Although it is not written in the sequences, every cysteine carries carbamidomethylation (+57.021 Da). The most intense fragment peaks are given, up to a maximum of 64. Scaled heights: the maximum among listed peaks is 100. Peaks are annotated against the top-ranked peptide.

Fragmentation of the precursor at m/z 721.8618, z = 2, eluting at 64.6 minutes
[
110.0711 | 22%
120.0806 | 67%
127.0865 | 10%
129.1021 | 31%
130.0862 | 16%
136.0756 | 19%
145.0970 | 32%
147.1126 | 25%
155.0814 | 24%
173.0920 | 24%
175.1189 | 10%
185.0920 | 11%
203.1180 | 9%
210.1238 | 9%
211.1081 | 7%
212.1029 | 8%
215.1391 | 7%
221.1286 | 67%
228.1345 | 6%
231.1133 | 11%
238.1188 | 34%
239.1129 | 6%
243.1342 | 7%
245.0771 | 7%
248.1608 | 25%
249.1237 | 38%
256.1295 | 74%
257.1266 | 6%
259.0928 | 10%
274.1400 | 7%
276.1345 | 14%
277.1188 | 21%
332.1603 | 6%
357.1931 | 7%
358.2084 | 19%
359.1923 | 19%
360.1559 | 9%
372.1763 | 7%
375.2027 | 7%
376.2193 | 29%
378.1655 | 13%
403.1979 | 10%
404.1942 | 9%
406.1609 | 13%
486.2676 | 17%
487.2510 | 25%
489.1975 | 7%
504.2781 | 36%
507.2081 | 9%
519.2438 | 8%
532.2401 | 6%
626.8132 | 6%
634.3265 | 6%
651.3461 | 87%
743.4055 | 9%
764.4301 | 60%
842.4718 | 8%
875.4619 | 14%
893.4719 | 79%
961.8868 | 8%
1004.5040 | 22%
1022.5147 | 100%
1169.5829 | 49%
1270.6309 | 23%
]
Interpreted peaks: 120.0806: imm(F), 129.1021: y1-H2O, 130.0862: y1-NH3, 145.0970: a2, 147.1126: y1, 155.0814: b2-H2O, 173.0920: b2, 215.1391: int EL-CO, 221.1286: int TF-CO, 231.1133: int TF-H2O, 243.1342: int EL, 248.1608: y2, 249.1237: int TF, 256.1295: b3-H2O, 257.1266: int QQ, 259.0928: int EE, 274.1400: b3, 276.1345: int FQ, 277.1188: int FE, 358.2084: y3-H2O, 359.1923: y3-NH3, 360.1559: int TFE-H2O, 372.1763: int EEL, 376.2193: y3, 378.1655: int TFE, 403.1979: b4-H2O, 404.1942: int FQQ, 406.1609: int FEE, 486.2676: y4-H2O, 487.2510: y4-NH3, 504.2781: y4, 507.2081: int TFEE, 519.2438: int FEEL, 532.2401: b5-H2O, 626.8132: y10-H2O(2+), 651.3461: y5, 764.4301: y6, 875.4619: y7-H2O, 893.4719: y7, 1004.5040: y8-H2O, 1022.5147: y8, 1169.5829: y9, 1270.6309: y10
Candidate peptides:
1. ATTFEELFQQTK (0.99)
Modifications: none
Mass error: +0.1 ppm
Explained intensity: 84%
Bonds covered: 10 of 11
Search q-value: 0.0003
Order taken from the database: A1-T2

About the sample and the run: The proteins were cleaved with trypsin. Instrument: Orbitrap Exploris 480 (fragmentation by HCD).